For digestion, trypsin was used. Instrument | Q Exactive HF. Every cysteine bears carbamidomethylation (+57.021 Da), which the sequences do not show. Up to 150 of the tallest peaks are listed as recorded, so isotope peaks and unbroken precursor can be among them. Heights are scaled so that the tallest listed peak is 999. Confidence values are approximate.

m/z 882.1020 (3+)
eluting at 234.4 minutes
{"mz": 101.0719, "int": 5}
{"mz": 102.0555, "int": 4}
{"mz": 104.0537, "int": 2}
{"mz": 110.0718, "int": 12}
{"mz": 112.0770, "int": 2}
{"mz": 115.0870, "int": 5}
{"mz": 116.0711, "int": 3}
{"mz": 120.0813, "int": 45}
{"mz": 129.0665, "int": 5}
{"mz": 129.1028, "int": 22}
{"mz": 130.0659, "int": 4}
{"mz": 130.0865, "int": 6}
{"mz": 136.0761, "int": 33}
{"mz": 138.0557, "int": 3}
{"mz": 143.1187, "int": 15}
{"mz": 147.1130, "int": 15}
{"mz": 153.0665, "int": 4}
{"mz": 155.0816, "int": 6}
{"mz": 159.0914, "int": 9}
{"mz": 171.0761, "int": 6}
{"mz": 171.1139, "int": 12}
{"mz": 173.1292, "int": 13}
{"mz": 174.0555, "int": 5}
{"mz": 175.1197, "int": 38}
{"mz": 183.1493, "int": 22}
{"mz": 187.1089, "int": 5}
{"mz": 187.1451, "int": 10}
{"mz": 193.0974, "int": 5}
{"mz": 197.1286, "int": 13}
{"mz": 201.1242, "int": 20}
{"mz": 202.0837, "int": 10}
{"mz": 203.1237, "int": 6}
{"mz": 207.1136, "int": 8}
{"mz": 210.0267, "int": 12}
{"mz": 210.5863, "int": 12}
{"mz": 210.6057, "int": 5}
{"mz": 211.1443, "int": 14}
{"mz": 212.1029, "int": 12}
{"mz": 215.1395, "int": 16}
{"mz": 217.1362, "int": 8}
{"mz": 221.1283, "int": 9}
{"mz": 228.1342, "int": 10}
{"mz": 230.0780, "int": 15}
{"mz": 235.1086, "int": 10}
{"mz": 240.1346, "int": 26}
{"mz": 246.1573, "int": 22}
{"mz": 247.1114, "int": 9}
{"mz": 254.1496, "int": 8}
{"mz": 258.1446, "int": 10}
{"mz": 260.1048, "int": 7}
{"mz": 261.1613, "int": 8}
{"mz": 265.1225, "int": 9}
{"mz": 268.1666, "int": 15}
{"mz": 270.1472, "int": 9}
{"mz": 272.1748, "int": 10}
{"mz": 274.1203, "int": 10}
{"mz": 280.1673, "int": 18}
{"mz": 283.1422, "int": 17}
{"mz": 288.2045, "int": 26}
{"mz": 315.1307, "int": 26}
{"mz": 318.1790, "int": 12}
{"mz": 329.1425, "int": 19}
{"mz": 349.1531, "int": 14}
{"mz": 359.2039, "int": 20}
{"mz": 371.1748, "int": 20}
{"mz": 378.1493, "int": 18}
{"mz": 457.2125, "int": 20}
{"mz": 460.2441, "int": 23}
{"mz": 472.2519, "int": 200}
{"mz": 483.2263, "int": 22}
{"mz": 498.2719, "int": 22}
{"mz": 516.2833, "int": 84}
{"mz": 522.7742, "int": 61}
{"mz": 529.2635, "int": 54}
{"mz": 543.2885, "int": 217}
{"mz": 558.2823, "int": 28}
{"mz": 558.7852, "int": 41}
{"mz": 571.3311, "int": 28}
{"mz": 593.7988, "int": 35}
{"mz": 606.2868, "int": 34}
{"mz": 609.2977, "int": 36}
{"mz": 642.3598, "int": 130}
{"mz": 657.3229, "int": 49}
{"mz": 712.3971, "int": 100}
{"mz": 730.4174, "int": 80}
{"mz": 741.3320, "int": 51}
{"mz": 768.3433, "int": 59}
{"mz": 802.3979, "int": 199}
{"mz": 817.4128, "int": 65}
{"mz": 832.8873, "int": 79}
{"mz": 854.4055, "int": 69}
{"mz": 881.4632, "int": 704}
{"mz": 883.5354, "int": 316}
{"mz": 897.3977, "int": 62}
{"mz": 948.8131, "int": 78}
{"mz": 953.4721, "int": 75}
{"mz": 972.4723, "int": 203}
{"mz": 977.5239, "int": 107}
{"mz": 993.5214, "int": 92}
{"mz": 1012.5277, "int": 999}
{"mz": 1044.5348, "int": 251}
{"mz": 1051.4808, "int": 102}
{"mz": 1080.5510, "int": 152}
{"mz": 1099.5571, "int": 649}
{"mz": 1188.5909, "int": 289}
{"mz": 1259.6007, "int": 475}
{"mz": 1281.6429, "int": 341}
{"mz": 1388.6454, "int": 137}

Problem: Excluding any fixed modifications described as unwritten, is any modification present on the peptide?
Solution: The answer is no.

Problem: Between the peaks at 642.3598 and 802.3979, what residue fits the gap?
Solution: The separation is 160.0381, consistent with cysteine (C) with carbamidomethylation at residue mass 160.0306.

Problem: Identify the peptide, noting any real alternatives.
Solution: TPAFVTLAQDAAAQCSPLCVAPEAR [almost certain, 99%]

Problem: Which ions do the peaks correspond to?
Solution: [(1012.5277, "y(9)+"), (1099.5571, "y(10)+"), (1259.6007, "y(11)+"), (1044.5348, "b(10)+"), (543.2885, "y(5)+"), (472.2519, "y(4)+"), (802.3979, "y(7)+"), (642.3598, "y(6)+"), (712.3971, "b(7)-H2O+"), (516.2833, "b(5)+"), (730.4174, "b(7)+"), (120.0813, "Imm-F"), (175.1197, "y(1)+"), (315.1307, "internal-AQD"), (246.1573, "y(2)+"), (183.1493, "internal-PL-CO"), (498.2719, "b(5)-H2O+"), (201.1242, "internal-VT"), (371.1748, "internal-PLC"), (215.1395, "internal-TL"), (268.1666, "internal-VAP"), (211.1443, "internal-PL"), (197.1286, "internal-TL-H2O"), (173.1292, "internal-VT-CO"), (171.1139, "a(2)+"), (187.1451, "internal-TL-CO"), (270.1472, "b(3)+"), (260.1048, "internal-CV"), (101.0719, "Imm-Q"), (102.0555, "Imm-E")]

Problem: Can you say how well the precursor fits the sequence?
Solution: Using the theoretical m/z of 882.1001, one obtains an error of +2.1 ppm.